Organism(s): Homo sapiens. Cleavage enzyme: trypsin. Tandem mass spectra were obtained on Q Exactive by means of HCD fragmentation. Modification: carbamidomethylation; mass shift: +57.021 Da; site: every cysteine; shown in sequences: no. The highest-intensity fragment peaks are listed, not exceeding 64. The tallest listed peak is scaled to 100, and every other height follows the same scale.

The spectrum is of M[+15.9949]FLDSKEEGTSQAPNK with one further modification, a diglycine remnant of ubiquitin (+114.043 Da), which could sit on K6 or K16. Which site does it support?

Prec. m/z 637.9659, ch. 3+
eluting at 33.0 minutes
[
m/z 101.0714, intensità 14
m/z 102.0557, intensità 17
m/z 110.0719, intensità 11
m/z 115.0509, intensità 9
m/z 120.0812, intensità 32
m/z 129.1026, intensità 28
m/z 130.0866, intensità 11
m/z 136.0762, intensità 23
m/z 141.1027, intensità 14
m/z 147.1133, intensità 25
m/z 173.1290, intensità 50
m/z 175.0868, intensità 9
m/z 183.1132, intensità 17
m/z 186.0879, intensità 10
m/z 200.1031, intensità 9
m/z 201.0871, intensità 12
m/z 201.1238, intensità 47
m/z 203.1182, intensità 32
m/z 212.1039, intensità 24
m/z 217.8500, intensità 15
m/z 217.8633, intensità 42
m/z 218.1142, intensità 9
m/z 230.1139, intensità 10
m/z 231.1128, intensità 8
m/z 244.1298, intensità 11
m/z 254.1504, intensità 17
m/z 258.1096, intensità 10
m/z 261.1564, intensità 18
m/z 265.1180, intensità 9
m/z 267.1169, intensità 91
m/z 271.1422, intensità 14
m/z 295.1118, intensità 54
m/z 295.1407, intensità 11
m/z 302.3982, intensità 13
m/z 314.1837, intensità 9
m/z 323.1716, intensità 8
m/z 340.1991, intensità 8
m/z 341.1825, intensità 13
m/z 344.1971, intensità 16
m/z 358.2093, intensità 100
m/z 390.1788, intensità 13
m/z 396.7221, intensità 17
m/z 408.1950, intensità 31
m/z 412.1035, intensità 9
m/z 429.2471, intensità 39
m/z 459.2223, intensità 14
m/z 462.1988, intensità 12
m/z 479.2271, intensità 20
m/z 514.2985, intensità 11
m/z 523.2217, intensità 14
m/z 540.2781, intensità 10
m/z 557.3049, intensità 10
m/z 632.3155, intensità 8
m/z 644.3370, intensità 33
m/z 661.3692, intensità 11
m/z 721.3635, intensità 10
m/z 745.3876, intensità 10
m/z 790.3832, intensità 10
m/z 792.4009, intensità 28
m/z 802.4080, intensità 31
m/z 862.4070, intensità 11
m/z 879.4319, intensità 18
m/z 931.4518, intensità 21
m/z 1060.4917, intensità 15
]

What is seen for y3 at 358.2093, y4 at 429.2471 and y6 at 644.3370 fits K6 and does not fit K16. Answer: K6 (M[+15.9949]FLDSK[+114.0429]EEGTSQAPNK).

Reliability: 99%
Ion assignments: {"Q immonium": 101.0714, "E immonium": 102.0557, "F immonium": 120.0812, "y1-H2O": 129.1026, "y1-NH3": 130.0866, "y1": 147.1133, "internal QA": 200.1031, "internal PN": 212.1039, "b2-CH4SO": 231.1128, "y2-NH3": 244.1298, "y2": 261.1564, "a2": 267.1169, "b2": 295.1118, "y3-H2O": 340.1991, "y3-NH3": 341.1825, "b3-CH4SO": 344.1971, "y3": 358.2093, "b3": 408.1950, "y4": 429.2471, "b4-CH4SO": 459.2223, "b4": 523.2217, "y5-NH3": 540.2781, "y5": 557.3049, "y6": 644.3370, "y7": 745.3876, "y8": 802.4080, "y9": 931.4518, "y10": 1060.4917}